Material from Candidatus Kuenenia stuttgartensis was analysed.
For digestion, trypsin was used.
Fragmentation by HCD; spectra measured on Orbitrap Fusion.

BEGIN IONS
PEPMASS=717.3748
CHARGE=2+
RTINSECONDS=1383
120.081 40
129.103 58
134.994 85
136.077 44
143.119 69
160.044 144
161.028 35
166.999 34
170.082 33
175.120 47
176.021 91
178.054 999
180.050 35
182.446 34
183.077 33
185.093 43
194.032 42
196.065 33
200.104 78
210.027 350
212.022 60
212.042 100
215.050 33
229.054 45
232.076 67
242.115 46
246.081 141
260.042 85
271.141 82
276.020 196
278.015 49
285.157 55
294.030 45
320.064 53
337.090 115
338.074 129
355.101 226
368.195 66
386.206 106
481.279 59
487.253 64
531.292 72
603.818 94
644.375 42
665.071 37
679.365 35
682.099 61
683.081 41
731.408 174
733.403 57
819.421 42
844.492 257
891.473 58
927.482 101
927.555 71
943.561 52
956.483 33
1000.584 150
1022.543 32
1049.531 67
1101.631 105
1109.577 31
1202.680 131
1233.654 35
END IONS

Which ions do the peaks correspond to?
* 844.492 = y(8)
* 731.408 = y(7)
* 1000.584 = y(10)
* 1202.680 = y(12)
* 1101.631 = y(11)
* 531.292 = y(5)
* 232.076 = b(2)
* 943.561 = y(9)
* 175.120 = y(1)
* 644.375 = y(6)

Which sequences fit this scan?
AC(+57.02)TTGVISIGEAVR (confident)

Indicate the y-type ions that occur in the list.
y1, y5, y6, y7, y8, y9, y10, y11 and y12.

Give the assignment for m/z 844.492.
Identity of m/z 844.492: y(8) - the last 8 residues (ISIGEAVR), charge 1+.

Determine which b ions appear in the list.
b2.

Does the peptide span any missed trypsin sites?
None present.